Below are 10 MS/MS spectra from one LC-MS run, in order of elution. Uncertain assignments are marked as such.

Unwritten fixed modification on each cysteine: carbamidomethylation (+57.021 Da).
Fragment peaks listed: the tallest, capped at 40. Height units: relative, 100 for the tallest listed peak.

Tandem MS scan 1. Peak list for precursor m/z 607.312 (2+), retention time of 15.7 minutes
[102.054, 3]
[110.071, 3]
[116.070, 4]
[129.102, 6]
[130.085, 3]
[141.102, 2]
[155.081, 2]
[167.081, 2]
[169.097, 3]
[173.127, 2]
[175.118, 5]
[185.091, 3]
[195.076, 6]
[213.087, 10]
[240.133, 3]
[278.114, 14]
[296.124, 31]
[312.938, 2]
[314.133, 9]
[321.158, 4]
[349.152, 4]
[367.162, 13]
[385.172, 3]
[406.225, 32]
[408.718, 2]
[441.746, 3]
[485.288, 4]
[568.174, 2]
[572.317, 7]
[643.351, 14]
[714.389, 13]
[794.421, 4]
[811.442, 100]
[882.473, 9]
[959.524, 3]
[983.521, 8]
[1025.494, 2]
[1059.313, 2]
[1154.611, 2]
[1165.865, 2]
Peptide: [Acetyl]-TSTAPAASPNVR
How sure: almost certain, 99%
Explained intensity: 69%; Organism: Homo sapiens; Stretches of unproven order: T1-S2, P9-V11
Identified fragments: 811.442 is y8, 406.225 is y8++, 643.351 is y6, 714.389 is y7, 213.087 is b2-H2O, 314.133 is b3-H2O, 882.473 is y9, 983.521 is y10, 572.317 is y5, 175.118 is y1, 485.288 is y4, 116.070 is a1, 794.421 is y8-NH3, 185.091 is SP internal, 240.133 is APA internal, 385.172 is b4-H2O, 441.746 is y9++, 169.097 is AP internal, 141.102 is AP-CO internal, 167.081 is SP-H2O internal

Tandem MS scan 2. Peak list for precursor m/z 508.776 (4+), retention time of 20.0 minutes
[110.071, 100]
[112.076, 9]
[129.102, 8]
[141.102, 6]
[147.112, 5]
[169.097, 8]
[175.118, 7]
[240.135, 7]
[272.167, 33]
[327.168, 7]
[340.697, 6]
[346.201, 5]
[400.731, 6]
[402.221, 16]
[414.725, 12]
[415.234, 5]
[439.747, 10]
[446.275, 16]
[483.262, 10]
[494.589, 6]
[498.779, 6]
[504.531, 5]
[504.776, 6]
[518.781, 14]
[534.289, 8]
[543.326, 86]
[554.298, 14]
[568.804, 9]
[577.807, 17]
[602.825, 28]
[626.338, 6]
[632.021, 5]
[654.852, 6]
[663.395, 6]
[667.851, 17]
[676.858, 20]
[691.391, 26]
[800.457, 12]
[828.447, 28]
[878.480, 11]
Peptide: [Acetyl]-PIRPGQHPAASPTHPSAIR
How sure: almost certain, 99%
Explained intensity: 91%; Organism: Homo sapiens; Stretches of unproven order: P1-Q6, S16-I18
Identified fragments: 110.071 is imm H, 543.326 is y5, 272.167 is y5++, 602.825 is y12++, 828.447 is b7, 691.391 is b6, 676.858 is b13++, 577.807 is b11++, 667.851 is b13-H2O++, 446.275 is y4, 402.221 is y12+++, 518.781 is y10++, 554.298 is y11++, 800.457 is a7, 414.725 is b7++, 878.480 is y8, 439.747 is y8++, 483.262 is y9++, 112.076 is a1, 568.804 is b11-H2O++, 534.289 is b10++, 169.097 is PA internal, 240.135 is PAA internal, 327.168 is PAAS internal, 175.118 is y1, 626.338 is b12++, 663.395 is a6, 141.102 is PA-CO internal, 498.779 is b9++, 340.697 is y6++, 346.201 is b6++

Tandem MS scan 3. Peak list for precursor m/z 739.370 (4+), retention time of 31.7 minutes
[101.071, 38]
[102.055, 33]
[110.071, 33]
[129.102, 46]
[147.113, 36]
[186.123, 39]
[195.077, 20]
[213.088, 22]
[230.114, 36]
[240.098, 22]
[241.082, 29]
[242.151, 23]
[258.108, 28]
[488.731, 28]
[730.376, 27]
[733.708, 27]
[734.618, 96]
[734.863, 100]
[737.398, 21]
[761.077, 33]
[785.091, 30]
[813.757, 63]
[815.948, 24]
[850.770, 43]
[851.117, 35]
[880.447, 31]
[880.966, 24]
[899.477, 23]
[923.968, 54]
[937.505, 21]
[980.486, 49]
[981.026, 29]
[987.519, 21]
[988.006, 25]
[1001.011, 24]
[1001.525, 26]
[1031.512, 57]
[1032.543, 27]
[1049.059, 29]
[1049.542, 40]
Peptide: QEEQSAAIHISETLEQKPHFESSTVK picked at isotope +1
How sure: highly likely, 90%
Explained intensity: 59%; Organism: Homo sapiens; Stretches of unproven order: Q1-E2, E3-Q4, S5-A6, I8-H9, E12-K17, P18-V25
Identified fragments: 734.863 is prec-NH3++++, 734.618 is prec-H2O++++, 813.757 is y22+++, 1031.512 is y9, 923.968 is y16++, 980.486 is y17++, 129.102 is y1-H2O, 101.071 is a1, 147.113 is y1, 230.114 is a2, 761.077 is y20+++, 102.055 is imm E, 110.071 is imm H, 880.447 is y15++, 241.082 is b2-NH3, 258.108 is b2, 488.731 is b9-H2O++, 240.098 is b2-H2O, 737.398 is y19+++

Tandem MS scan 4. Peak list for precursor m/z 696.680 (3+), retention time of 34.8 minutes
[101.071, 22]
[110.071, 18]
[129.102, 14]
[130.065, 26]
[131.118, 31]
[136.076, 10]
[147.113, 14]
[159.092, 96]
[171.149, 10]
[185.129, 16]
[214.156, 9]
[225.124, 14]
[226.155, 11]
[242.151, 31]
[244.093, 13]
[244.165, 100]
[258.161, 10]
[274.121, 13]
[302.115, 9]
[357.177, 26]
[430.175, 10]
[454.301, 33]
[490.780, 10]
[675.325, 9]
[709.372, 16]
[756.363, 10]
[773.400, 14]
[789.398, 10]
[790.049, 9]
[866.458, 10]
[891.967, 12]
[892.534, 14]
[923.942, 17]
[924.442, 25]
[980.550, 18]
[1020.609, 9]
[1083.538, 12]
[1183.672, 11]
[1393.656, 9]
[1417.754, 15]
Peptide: IQDWQSM[Oxidation]YQSTHIPIPK
How sure: almost certain, 99%
Explained intensity: 69%; Organism: Homo sapiens; Stretches of unproven order: I1-Q2, S6-Q9, S10-I13, P14-I15
Identified fragments: 244.165 is y2, 159.092 is imm W, 454.301 is y4, 242.151 is b2, 357.177 is b3, 924.442 is y15++ iso1, 101.071 is imm Q, 110.071 is imm H, 923.942 is y15++, 709.372 is y12++, 773.400 is y13++, 147.113 is y1, 892.534 is y8, 129.102 is y1-H2O, 225.124 is b2-NH3, 244.093 is QD internal, 274.121 is DW-CO internal, 226.155 is y2-H2O, 136.076 is imm Y, 430.175 is QDW internal, 302.115 is DW internal, 214.156 is a2

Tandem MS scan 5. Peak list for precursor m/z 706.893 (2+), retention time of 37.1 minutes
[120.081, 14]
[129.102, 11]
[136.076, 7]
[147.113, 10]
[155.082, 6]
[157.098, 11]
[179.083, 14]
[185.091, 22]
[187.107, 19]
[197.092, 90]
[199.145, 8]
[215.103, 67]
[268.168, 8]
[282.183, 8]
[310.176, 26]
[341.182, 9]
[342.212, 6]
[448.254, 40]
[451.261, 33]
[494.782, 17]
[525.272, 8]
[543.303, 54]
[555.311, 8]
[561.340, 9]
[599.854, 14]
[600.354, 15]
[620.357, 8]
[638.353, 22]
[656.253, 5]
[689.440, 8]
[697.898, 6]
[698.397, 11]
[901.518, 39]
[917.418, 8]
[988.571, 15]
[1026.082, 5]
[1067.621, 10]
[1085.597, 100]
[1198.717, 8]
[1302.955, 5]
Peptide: [Acetyl]-ATLPSPDKLPGFK
How sure: almost certain, 99%
Explained intensity: 83%; Organism: Homo sapiens; Stretches of unproven order: A1-T2, P6-D7, P10-F12
Identified fragments: 1085.597 is y10, 197.092 is b2-H2O, 215.103 is b2, 543.303 is y10++, 448.254 is y4, 901.518 is y8, 451.261 is y8++, 310.176 is b3-H2O, 638.353 is PSPDKL internal, 185.091 is PS internal, 187.107 is a2, 494.782 is y9++, 600.354 is y11++ iso1, 599.854 is y11++, 120.081 is imm F, 129.102 is y1-H2O, 157.098 is PS-CO internal, 147.113 is y1, 341.182 is PDK internal, 561.340 is y5, 689.440 is y6, 268.168 is LPG internal, 697.898 is prec-H2O++, 155.082 is PG internal

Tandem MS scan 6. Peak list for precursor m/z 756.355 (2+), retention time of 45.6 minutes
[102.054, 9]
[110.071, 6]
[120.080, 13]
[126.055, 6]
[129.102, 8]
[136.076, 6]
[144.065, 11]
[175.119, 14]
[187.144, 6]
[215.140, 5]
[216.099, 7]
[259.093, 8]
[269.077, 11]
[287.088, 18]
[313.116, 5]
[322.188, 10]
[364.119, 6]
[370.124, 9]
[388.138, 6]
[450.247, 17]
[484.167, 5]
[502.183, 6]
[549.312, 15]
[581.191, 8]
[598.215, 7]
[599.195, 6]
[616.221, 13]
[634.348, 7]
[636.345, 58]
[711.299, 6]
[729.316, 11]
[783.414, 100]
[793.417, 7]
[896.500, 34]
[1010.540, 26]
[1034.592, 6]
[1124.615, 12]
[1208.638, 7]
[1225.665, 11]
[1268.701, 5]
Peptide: [Acetyl]-EDTNNLFSVQFR
How sure: almost certain, 99%
Explained intensity: 79%; Organism: Homo sapiens; Stretches of unproven order: E1-D2
Identified fragments: 783.414 is y6, 636.345 is y5, 896.500 is y7, 1010.540 is y8, 287.088 is b2, 450.247 is y3, 549.312 is y4, 175.119 is y1, 120.080 is imm F, 616.221 is b5, 144.065 is a1, 729.316 is b6, 269.077 is b2-H2O, 322.188 is y2, 102.054 is imm E, 370.124 is b3-H2O, 259.093 is a2, 598.215 is b5-H2O, 216.099 is TN internal, 599.195 is b5-NH3, 711.299 is b6-H2O, 502.183 is b4, 388.138 is b3, 484.167 is b4-H2O

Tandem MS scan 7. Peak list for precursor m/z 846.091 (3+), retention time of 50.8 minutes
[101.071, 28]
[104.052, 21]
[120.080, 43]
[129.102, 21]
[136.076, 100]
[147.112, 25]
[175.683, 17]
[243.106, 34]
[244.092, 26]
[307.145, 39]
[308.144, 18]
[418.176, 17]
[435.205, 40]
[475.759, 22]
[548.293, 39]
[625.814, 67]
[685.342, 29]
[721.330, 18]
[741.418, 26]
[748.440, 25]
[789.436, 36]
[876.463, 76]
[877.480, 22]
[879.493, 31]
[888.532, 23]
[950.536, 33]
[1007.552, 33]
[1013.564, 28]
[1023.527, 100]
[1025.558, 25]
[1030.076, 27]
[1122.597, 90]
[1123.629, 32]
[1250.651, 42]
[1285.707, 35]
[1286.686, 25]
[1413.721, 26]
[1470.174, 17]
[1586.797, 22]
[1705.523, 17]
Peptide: TPLHVSIMAGNEYVFSQLLQCK picked at isotope +1
How sure: about even, 45%
Lower-ranked matches: TPLHVSIMAGN[Deamidated]EYVFSQLLQCK - about even, 45%
Organism: Homo sapiens
Identified fragments, taking the likeliest candidate: 136.076 is imm Y, 1023.527 is y8, 1122.597 is y9, 876.463 is y7, 625.814 is b12++, 120.080 is imm F, 1250.651 is b12, 435.205 is y3, 307.145 is y2, 548.293 is y4, 789.436 is y6, 1007.552 is b10, 950.536 is b9, 879.493 is b8, 101.071 is imm Q, 244.092 is NE internal, 147.112 is y1, 748.440 is b7, 475.759 is b9++, 104.052 is imm M, 129.102 is y1-H2O, 418.176 is y3-NH3

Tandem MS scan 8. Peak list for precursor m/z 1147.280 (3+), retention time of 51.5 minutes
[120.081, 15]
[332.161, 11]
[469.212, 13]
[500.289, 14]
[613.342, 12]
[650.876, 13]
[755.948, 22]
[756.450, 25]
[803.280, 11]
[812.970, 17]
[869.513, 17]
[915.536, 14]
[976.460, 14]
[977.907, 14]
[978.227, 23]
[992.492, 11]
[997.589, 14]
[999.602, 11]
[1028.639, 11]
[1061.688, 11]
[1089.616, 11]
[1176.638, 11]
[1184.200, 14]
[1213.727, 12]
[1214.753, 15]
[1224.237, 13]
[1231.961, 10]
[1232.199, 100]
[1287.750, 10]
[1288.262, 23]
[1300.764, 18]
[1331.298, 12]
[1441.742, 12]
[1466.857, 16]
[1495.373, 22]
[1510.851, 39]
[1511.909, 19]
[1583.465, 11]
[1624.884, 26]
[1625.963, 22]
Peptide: YSVTGPGADQPPTGIFIINPISGQLSVTKPLDR picked at isotope +1
How sure: about even, 60%
Identified fragments: 1232.199 is y23++, 1510.851 is y14, 1624.884 is y15, 756.450 is y14++ iso1, 1288.262 is y24-NH3++ iso1, 755.948 is y14++, 869.513 is y16++, 812.970 is y15++, 120.081 is imm F, 976.460 is b10, 500.289 is y4, 915.536 is y8, 650.876 is y12++, 469.212 is PGADQ internal, 613.342 is PPTGIF internal, 1213.727 is y11, 999.602 is y18++, 332.161 is b3-H2O, 1028.639 is y9, 1287.750 is y24-NH3++

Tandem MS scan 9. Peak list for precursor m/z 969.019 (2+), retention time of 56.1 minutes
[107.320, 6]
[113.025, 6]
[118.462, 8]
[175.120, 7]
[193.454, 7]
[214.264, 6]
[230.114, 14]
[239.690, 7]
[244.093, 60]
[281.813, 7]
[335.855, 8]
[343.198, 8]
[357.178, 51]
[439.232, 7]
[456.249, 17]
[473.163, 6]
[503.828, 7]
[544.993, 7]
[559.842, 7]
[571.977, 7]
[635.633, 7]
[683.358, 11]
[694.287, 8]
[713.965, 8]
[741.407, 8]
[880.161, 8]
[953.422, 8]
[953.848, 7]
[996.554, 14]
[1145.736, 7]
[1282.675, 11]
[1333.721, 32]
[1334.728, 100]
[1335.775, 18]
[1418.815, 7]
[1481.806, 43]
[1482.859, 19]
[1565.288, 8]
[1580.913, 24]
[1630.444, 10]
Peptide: NEIVFPAGILQ[Deamidated]APFYTR
How sure: more likely than not, 80%
Lower-ranked matches: NEIVFPAGILQAPFYTR picked at isotope +1 - less likely, 5%
Organism: Homo sapiens
Identified fragments, taking the likeliest candidate: 1334.728 is y12, 244.093 is b2, 357.178 is b3, 1481.806 is y13, 1333.721 is b13-H2O, 456.249 is b4, 683.358 is y5, 741.407 is y13++, 439.232 is y3, 175.120 is y1

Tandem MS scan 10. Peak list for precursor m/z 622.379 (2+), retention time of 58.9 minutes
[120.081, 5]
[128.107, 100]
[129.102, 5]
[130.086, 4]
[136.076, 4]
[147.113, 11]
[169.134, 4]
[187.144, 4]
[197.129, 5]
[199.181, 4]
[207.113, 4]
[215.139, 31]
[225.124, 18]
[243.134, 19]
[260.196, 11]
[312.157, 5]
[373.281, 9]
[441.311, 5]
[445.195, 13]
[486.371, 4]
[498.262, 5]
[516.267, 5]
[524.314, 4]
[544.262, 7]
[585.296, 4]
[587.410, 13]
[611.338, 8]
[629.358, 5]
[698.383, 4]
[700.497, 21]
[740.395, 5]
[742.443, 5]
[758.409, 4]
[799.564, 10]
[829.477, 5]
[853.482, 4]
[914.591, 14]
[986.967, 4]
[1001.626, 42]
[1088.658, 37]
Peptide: [Acetyl]-LSSDVLTLLIK
How sure: almost certain, 99%
Explained intensity: 81%; Organism: Homo sapiens; Stretches of unproven order: none
Identified fragments: 128.107 is a1, 1001.626 is y9, 1088.658 is y10, 215.139 is a2, 700.497 is y6, 243.134 is b2, 225.124 is b2-H2O, 914.591 is y8, 445.195 is b4, 587.410 is y5, 260.196 is y2, 147.113 is y1, 799.564 is y7, 373.281 is y3, 544.262 is b5, 129.102 is y1-H2O, 516.267 is a5, 312.157 is b3-H2O, 441.311 is LTLL internal, 130.086 is y1-NH3, 486.371 is y4

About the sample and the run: The biological source of the sample is Homo sapiens. Proteolysis was carried out with trypsin. Acquired with HCD fragmentation.